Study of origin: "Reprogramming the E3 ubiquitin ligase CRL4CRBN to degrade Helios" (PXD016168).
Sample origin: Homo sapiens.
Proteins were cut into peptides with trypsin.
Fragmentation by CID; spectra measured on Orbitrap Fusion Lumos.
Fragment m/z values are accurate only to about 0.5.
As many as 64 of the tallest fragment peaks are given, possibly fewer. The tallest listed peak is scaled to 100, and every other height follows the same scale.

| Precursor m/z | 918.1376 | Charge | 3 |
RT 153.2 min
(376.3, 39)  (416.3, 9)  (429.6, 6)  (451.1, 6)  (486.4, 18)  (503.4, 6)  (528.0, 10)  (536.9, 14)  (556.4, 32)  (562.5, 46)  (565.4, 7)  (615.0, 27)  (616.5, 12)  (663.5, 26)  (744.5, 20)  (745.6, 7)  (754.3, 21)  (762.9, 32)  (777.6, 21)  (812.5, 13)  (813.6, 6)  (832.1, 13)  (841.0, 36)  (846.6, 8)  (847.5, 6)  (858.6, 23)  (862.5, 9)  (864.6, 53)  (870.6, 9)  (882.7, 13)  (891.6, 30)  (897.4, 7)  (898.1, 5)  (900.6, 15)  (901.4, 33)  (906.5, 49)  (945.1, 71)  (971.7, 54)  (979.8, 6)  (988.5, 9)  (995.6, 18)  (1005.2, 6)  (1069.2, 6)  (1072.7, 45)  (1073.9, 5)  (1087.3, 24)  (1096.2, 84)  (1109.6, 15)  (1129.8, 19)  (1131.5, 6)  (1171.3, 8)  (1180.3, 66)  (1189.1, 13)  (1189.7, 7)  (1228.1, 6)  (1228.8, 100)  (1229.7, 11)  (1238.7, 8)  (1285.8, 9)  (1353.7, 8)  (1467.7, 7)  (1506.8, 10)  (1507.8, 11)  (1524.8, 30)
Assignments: 376.3 -> y1+, 562.5 -> y2+, 663.5 -> y3+, 777.6 -> y4+, 864.6 -> y5+, 995.6 -> y6+, 1109.6 -> y7+, 1238.7 -> y8+, 1353.7 -> y9+, 1467.7 -> y10+, 1524.8 -> y11+, 762.9 -> y11++, 812.5 -> y12++, 841.0 -> y13++, 891.6 -> y14++, 1005.2 -> y16++, 1069.2 -> y17++, 416.3 -> b2+, 503.4 -> b3+, 616.5 -> b4+, 744.5 -> b5+, 858.6 -> b6+, 971.7 -> b7+, 1072.7 -> b8+, 536.9 -> b8++, 1129.8 -> b9+, 565.4 -> b9++, 1228.8 -> b10+, 615.0 -> b10++, 1285.8 -> b11+, 945.1 -> b16++, 988.5 -> b17++, 1096.2 -> b19++, 1189.1 -> b20++, 846.6 -> y5-H2O+, 1506.8 -> y11-H2O+, 1507.8 -> y11-NH3+, 832.1 -> y13-H2O++, 882.7 -> y14-H2O++, 870.6 -> b15-H2O++, 1087.3 -> b19-H2O++, 1180.3 -> b20-H2O++, 486.4 -> b7++ or b3-NH3+, 745.6 -> b5+ M+1, 1073.9 -> b8+ M+1, 1229.7 -> b10+ M+1
Peptide matches: {"[+229.1629]-SVSIQNITGVGNDENMSNTWK[+229.1629]": "secure"}
Modifications: a TMT 6/10/11-plex tag on the N-terminus and a TMT 6/10/11-plex tag on K21 | Elemental formula: C111[13C]8H192N30[15N]2O40S | Monoisotopic mass: 2751.3903 Da | Error: +0.2 ppm | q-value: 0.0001 | Observed mass: 2751.391 Da | Stretches of unproven order: S1-V2